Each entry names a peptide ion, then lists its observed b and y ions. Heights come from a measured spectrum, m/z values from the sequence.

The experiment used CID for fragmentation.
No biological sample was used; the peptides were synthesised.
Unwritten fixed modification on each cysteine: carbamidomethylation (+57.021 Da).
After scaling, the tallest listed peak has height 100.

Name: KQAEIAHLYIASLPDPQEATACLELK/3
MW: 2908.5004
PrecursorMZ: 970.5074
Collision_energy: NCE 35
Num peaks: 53
328.198 1 b3
367.199 1 y6++
389.239 7 y3
446.256 1 b8++
453.242 1 y8++
457.241 2 b4
502.324 3 y4
527.788 8 b9++
570.325 7 b5
581.792 5 y10++
584.330 19 b10++
619.848 18 b11++
630.319 30 y11++
641.362 5 b6
662.354 7 y5
663.364 24 b12++
719.906 100 b13++
733.391 7 y6
736.359 49 y13++
768.433 6 b14++
778.421 7 b7
792.901 7 y14++
825.946 22 b15++
834.439 9 y7
836.417 4 y15++
874.473 5 b16++
891.505 7 b8
905.476 16 y8
928.477 13 y17++
938.502 39 b17++
1003.023 5 b18++
1010.009 2 y18++
1034.519 6 y9
1038.542 7 b19++
1054.568 5 b9
1066.551 3 y19++
1089.066 3 b20++
1162.577 6 y10
1167.652 6 b10
1204.599 4 b22++
1238.689 4 b11
1259.630 28 y11
1291.662 1 y23++
1325.663 17 b24++
1325.721 17 b12
1374.657 7 y12
1438.805 20 b13
1471.710 98 y13
1535.858 1 b14
1584.794 5 y14
1650.885 3 b15
1671.826 4 y15
1742.863 1 y16

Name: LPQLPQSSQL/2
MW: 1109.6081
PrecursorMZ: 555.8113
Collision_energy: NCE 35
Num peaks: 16
211.144 1 b2
260.160 1 y2
339.203 2 b3
347.193 1 y3
434.225 100 y4
452.287 14 b4
549.340 1 b5
562.283 1 y5
659.336 12 y6
677.398 5 b6
764.430 3 b7
772.420 1 y7
851.462 4 b8
900.479 1 y8
979.521 5 b9
997.531 1 y9

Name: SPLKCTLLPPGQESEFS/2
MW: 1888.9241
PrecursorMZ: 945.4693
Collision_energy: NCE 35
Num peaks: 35
298.176 1 b3
382.161 1 y3
426.271 1 b4
457.262 1 b8++
469.193 1 y4
554.315 1 b10++
586.302 1 b5
598.235 1 y5
646.855 1 b12++
687.349 1 b6
711.376 1 b13++
726.294 1 y6
754.893 1 b14++
783.316 1 y7
796.885 1 y14++
800.433 4 b7
819.414 1 b15++
853.427 1 y15++
880.368 2 y8
892.948 4 b16++
913.518 95 b8
977.421 100 y9
1010.570 2 b9
1090.505 5 y10
1107.623 1 b10
1164.645 1 b11
1203.589 1 y11
1292.703 1 b12
1304.637 1 y12
1421.746 1 b13
1464.667 1 y13
1508.778 1 b14
1592.762 1 y14
1637.820 1 b15
1705.847 1 y15

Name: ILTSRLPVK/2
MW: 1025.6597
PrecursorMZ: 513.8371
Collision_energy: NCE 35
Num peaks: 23
147.113 2 y1
227.175 15 b2
246.181 1 y2
286.182 1 b5++
306.713 1 y5++
328.223 4 b3
342.724 1 b6++
343.234 13 y3
350.229 1 y6++
391.250 2 b7++
400.753 26 y7++
415.255 1 b4
440.784 1 b8++
456.318 7 y4
457.295 18 y8++
571.356 10 b5
612.419 3 y5
684.440 21 b6
699.451 15 y6
781.493 1 b7
800.499 100 y7
880.561 47 b8
913.583 10 y8

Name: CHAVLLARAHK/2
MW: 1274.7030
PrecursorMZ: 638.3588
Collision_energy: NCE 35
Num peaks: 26
284.172 6 y2
291.147 1 b5++
291.677 1 y5++
298.097 62 b2
355.209 12 y3
369.134 51 b3
383.207 16 b7++
404.761 6 y7++
454.295 9 y8++
461.258 6 b8++
468.202 35 b4
489.814 11 y9++
511.310 18 y4
558.343 22 y10++
565.306 100 b10++
581.286 44 b5
582.347 63 y5
694.370 37 b6
695.431 60 y6
765.408 12 b7
808.515 69 y7
907.584 46 y8
921.509 10 b8
978.621 58 y9
992.546 20 b9
1129.605 32 b10

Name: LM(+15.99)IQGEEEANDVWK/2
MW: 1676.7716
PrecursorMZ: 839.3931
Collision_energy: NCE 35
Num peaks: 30
261.127 15 b2
333.192 27 y2
374.211 16 b3
431.209 1 y7++
432.261 13 y3
502.269 18 b4
547.287 17 y4
559.291 5 b5
560.251 4 y9++
588.762 1 y10++
652.791 3 y11++
661.330 34 y5
688.333 19 b6
709.333 38 y12++
732.367 38 y6
782.851 12 y13++
817.376 21 b7
861.410 28 y7
946.419 17 b8
990.453 33 y8
1017.456 14 b9
1119.495 15 y9
1131.499 17 b10
1176.517 100 y10
1246.526 16 b11
1304.575 31 y11
1345.594 37 b12
1417.659 68 y12
1531.673 16 b13
1564.695 1 y13

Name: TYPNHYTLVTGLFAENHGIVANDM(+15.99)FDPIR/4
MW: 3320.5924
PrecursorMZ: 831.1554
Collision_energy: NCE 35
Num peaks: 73
288.203 1 y2
324.179 2 y5++
385.256 11 y3
439.196 7 b7++
455.210 5 y7++
476.214 1 b4
500.283 14 y4
512.232 5 y8++
538.928 5 y14+++
545.272 5 b9++
547.750 9 y9++
581.942 1 y15+++
597.285 20 y10++
605.621 8 y16+++
613.273 6 b5
624.306 8 b11++
647.351 15 y5
653.651 6 b17+++
653.827 6 y11++
654.644 3 y17+++
682.337 13 y12++
692.339 6 y18+++
710.353 33 b19+++
711.346 14 y19+++
743.376 23 b20+++
745.028 16 y20+++
750.867 12 y13++
754.383 21 b13++
776.336 13 b6
778.051 15 y21+++
794.387 15 y6
805.069 11 b22+++
807.888 17 y14++
815.746 31 y22+++
849.428 7 y23+++
854.422 6 b15++
872.410 4 y15++
877.384 5 b7
903.783 10 y24+++
907.928 19 y16++
909.413 12 y7
911.444 8 b16++
941.446 6 b25+++
949.469 7 y25+++
979.789 11 b26+++
981.462 24 y17++
987.484 3 y26+++
990.468 3 b8
1008.484 34 b18++
1019.834 16 y27+++
1023.456 23 y8
1038.004 14 y18++
1049.834 21 b28+++
1065.026 100 b19++
1066.515 16 y19++
1074.189 11 y28+++
1089.536 8 b9
1094.494 16 y9
1114.560 60 b20++
1117.039 15 y20++
1150.079 32 b21++
1166.573 6 y21++
1190.584 3 b10
1193.562 14 y10
1207.100 5 b22++
1223.115 1 y22++
1247.605 2 b11
1264.614 5 b23++
1273.639 2 y23++
1306.646 2 y11
1360.690 1 b12
1363.667 3 y12
1411.666 3 b25++

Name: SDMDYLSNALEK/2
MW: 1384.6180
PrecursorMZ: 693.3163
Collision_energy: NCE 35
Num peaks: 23
203.066 1 b2
276.155 6 y2
331.179 1 y6++
334.107 3 b3
389.239 7 y3
449.134 15 b4
460.277 10 y4
469.253 1 y8++
574.320 24 y5
592.287 27 y10++
612.197 31 b5
661.352 100 y6
725.281 40 b6
774.436 73 y7
812.313 13 b7
926.356 4 b8
937.499 38 y8
997.393 6 b9
1052.526 28 y9
1110.477 8 b10
1183.566 7 y10
1239.520 12 b11
1298.593 1 y11

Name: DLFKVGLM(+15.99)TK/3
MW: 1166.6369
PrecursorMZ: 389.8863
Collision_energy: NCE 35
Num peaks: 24
147.113 1 y1
198.102 1 y3++
229.118 12 b2
248.160 1 y2
252.644 1 b4++
254.644 1 y4++
283.154 1 y5++
302.179 1 b5++
332.689 1 y6++
376.187 1 b3
387.231 1 b7++
395.196 1 y3
396.736 3 y7++
470.270 100 y8++
504.282 1 b4
508.280 1 y4
511.273 1 b9++
526.812 1 y9++
565.301 2 y5
603.350 1 b5
660.372 1 b6
664.370 1 y6
773.456 1 b7
792.465 1 y7

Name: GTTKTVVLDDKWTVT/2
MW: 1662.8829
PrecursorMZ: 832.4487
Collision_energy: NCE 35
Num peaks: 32
260.124 1 b3
320.182 1 y3
344.205 1 b7++
388.219 3 b4
458.261 2 b9++
489.251 6 y8++
489.267 6 b5
506.261 2 y4
579.822 4 b11++
588.319 11 y10++
588.335 11 b6
634.356 7 y5
672.862 9 b12++
687.404 27 b7
723.385 31 b13++
749.383 12 y6
753.414 3 y13++
772.920 100 b14++
800.488 36 b8
803.938 62 y14++
864.410 11 y7
915.515 14 b9
977.494 14 y8
1030.542 12 b10
1076.562 10 y9
1158.636 10 b11
1175.631 5 y10
1276.678 5 y11
1344.716 5 b12
1404.773 1 y12
1445.763 3 b13
1544.832 1 b14

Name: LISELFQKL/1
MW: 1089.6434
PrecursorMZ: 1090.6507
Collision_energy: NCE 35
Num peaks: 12
314.207 2 b3
388.255 13 y3
443.250 31 b4
535.324 39 y4
556.334 35 b5
648.408 47 y5
703.403 64 b6
777.451 22 y6
831.461 100 b7
864.483 84 y7
959.556 83 b8
977.567 37 y8

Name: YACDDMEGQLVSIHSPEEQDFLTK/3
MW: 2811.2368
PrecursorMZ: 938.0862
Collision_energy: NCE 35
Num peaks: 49
312.174 1 y5++
361.245 1 y3
376.203 1 y6++
395.138 7 b3
505.245 1 y8++
508.313 7 y4
510.165 6 b4
553.772 1 y9++
597.288 2 y10++
623.340 3 y5
625.192 8 b5
665.817 13 y11++
722.359 5 y12++
751.398 4 y6
765.875 100 y13++
810.345 3 b14++
815.410 27 y14++
871.952 31 y15++
880.441 4 y7
885.275 14 b7
902.387 4 b16++
942.297 1 b8
964.492 75 y17++
966.909 1 b17++
1009.484 1 y8
1029.013 54 y18++
1031.430 3 b18++
1070.355 6 b9
1094.533 50 y19++
1095.459 11 b19++
1106.536 22 y9
1152.047 46 y20++
1152.973 19 b20++
1183.439 6 b10
1193.568 20 y10
1209.560 77 y21++
1226.507 2 b21++
1282.508 21 b11
1289.575 72 y22++
1325.094 17 y23++
1330.627 8 y11
1369.540 2 b12
1443.711 1 y12
1482.624 1 b13
1530.743 3 y13
1619.683 1 b14
1629.812 1 y14
1706.715 1 b15
1927.976 1 y17